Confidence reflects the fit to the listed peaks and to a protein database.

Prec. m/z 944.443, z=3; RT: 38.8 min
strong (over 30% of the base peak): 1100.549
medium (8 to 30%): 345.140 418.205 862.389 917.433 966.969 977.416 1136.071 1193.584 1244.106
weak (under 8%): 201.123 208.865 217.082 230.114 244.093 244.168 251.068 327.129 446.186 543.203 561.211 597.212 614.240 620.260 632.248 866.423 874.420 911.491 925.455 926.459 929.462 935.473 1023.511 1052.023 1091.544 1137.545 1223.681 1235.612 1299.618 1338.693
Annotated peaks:
201.123: SL internal
217.082: b2
230.114: QT internal
244.093: DQ internal
327.129: b3-H2O
345.140: b3
418.205: y3
446.186: b4
543.203: b5-H2O
561.211: b5
614.240: b6-H2O
620.260: y5
632.248: b6
862.389: y7
917.433: y16 2+
966.969: y17 2+
977.416: y8
1023.511: y18 2+
1052.023: y19 2+
1091.544: y20-H2O 2+
1100.549: y20 2+
1136.071: y21 2+
1193.584: y22 2+
1244.106: y23 2+
1299.618: y24-NH3 2+
Proposed sequence: TDQTDAPGIVSSLRGQIDDLESDNER
Match confidence: 99%
Chemical formula: C114H187N35O49; Calculated monoisotopic mass: 2830.3217 Da; Explained intensity: 83%; Cleavages seen: 13 of 25; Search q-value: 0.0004; Observed mass: 2830.307 Da; Order taken from the database: T1-D2, S11-D18, L20-E21, S22-D23, N24-R26

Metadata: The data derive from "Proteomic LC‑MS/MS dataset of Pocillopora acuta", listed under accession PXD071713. The sample is from Pocillopora acuta. Conditions of this sample: material: whole larvae (pool of 10); time: planula larva. The enzyme used for digestion was trypsin. Run on Q Exactive HF, fragmented with HCD.